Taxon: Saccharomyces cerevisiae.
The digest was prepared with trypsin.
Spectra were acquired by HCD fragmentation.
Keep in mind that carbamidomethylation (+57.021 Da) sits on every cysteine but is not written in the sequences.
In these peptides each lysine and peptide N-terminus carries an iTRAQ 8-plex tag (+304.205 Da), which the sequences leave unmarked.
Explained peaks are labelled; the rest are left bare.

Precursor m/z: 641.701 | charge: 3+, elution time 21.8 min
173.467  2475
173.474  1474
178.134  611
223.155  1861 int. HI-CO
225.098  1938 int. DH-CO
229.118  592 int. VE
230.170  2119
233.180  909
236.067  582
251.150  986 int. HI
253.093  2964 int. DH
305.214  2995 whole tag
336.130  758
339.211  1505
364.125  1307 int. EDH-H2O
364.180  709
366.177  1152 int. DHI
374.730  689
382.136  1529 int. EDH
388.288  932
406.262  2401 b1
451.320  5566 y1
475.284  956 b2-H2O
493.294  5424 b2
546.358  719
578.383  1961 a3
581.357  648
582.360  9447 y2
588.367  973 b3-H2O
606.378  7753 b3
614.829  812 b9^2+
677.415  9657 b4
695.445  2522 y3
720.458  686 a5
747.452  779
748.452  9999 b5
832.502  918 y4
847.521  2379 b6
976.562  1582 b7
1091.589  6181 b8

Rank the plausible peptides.
TSIAAVEDHIMK, probability 99%

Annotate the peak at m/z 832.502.
The annotation at m/z 832.502 is y4, which stands for the last 4 residues (HIMK), charge 1+.

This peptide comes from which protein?
5'-3' exoribonuclease 1 (XRN1, P22147), residues 1118 to 1129.